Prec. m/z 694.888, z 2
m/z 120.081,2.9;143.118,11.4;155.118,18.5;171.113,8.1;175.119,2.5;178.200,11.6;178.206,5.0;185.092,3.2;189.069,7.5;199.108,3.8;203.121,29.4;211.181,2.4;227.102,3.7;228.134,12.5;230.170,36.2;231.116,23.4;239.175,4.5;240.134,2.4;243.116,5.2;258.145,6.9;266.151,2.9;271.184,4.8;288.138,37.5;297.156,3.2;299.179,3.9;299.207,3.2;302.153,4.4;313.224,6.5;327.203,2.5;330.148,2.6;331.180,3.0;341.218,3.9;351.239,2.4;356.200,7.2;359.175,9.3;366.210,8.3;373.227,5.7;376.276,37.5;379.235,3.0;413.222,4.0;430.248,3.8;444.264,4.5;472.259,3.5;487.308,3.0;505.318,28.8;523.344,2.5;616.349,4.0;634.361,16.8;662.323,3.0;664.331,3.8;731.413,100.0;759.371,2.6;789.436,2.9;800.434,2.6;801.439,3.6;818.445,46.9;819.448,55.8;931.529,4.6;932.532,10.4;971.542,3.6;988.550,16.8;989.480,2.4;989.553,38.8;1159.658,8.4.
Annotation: 376.276 is y1; 505.318 is y2; 634.361 is y3; 731.413 is y4; 818.445 is y5; 931.529 is y6; 988.550 is y7; 231.116 is b2; 288.138 is b3; 487.308 is y2-H2O; 616.349 is y3-H2O; 800.434 is y5-H2O; 203.121 is a2; 143.118 is internal-GL-CO; 171.113 is internal-GL; 185.092 is internal-SP; 189.069 is internal-MG; 199.108 is internal-PE-CO; 227.102 is internal-PE; 228.134 is internal-GLG; 240.134 is internal-GLS-H2O; 258.145 is internal-GLS; 302.153 is internal-MGL; 341.218 is internal-GLGL; 359.175 is internal-MGLG; 230.170 is cleaved tag
Potential peptides: {"VMGLGLSPEEK(+229.16)": 0.99}
Modified residues: a TMT 6/10/11-plex tag on K11; Calculated mass: 1387.7584 Da; Cleavages seen: 9 of 10; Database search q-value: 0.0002; Neutral mass: 1387.761 Da; Residues whose order the peaks leave open: V1-M2

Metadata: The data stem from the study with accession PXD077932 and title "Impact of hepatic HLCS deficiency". Sample species: Mus musculus. Recorded for this sample: run type: fraction series; material: liver; genotype: Hlcs floxed; time: 24 h fasted; tmt mix: eGFP-injected control and iCre-injected Hlcs liver knockout; fraction: 13. Proteins were digested with trypsin. Instrument and fragmentation method: Orbitrap Fusion Lumos, HCD.